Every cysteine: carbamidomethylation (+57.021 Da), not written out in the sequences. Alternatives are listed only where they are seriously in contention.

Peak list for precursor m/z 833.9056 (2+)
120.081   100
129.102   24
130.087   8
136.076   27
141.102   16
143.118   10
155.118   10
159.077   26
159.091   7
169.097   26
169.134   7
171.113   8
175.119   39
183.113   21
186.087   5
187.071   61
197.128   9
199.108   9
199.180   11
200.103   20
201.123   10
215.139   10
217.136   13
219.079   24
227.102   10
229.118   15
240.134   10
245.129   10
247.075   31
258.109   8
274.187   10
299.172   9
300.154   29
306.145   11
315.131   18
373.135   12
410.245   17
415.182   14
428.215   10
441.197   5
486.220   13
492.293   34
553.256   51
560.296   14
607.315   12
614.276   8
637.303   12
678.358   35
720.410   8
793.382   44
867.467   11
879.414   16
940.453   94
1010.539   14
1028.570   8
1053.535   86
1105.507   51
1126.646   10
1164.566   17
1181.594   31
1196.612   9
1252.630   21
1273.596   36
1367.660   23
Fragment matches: 175.119 is y1 +R, 274.187 is y2 +V, 492.293 is y4 +AF, 607.315 is y5 +D, 678.358 is y6 +A, 793.382 is y7 +D, 940.453 is y8 +F, 1053.535 is y9 +L, 1181.594 is y10 +Q, 1252.630 is y11 +A, 1367.660 is y12 +D, 187.071 is b2 +GE, 300.154 is b3 +L, 415.182 is b4 +D, 486.220 is b5 +A, 614.276 is b6 +Q, 1164.566 is y10-NH3, 159.077 is a2, 200.103 is internal-AQ, 201.123 is internal-LD-CO, 229.118 is internal-LD, 258.109 is internal-ADA, 315.131 is internal-DAQ, 373.135 is internal-DADA, 428.215 is internal-LDAQ, 120.081 is imm(F)
Peptide call: GELDAQLFDADAFVR, almost certain
PTMs: none; Formula: C74H111N19O25; Explained intensity: 57%; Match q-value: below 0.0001; Protein match: Flavin reductase domain protein (MXAN_4827, Q1D2Y5); Location: 93-107; Measured neutral mass: 1665.797 Da; Order taken from the database: G1-E2, A12-F13

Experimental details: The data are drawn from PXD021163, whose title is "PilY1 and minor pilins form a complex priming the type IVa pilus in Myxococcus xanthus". Organism(s): Myxococcus xanthus DK 1622. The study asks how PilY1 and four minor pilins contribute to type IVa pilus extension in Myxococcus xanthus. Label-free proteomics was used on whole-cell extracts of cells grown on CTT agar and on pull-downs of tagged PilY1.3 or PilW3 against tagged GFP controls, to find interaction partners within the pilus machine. Experimental condition: strain: DK1622 derivative. Digestion was done with trypsin. The measurements were made on Q Exactive.